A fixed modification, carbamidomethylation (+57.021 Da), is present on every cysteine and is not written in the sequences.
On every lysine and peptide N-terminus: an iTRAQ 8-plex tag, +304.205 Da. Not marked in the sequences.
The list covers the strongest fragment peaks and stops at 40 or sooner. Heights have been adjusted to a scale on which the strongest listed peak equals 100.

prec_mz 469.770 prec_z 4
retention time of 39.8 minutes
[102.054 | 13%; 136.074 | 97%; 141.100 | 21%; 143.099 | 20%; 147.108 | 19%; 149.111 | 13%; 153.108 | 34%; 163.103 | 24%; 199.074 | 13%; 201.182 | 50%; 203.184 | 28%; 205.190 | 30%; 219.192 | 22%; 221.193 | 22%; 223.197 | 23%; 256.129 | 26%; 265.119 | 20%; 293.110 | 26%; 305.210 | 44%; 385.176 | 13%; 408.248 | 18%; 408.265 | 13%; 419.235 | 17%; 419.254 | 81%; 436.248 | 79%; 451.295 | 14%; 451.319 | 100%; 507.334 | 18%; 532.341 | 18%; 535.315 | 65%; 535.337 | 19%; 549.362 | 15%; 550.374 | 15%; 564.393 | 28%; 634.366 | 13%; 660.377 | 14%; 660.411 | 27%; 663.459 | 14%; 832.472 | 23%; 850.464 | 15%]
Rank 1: MVVESAYEVIK, probability 0.99
Bond coverage: 6 of 10 | Protein: L-lactate dehydrogenase (LDHB, A0ABI7YQD8) | Protein positions: 251-261 | Protein's organism: Felis catus | Measured neutral mass: 1875.051 Da | Stretches of unproven order: V3-S5, A6-E8
Peak labels:
- y1, 451.319
- imm(Y), 136.074
- b1, 436.248
- b2, 535.315
- intact tag, 305.210
- y2, 564.393
- a2, 507.334
- b5, 850.464
- y3, 663.459
- imm(E), 102.054
- a1, 408.265

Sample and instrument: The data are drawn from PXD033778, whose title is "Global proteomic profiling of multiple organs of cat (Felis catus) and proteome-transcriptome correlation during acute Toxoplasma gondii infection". The sample analysed here came from Felis catus. Conditions of this sample: time: 7 days post-infection. Protein digestion was performed with trypsin. The measurements were made on TripleTOF 5600.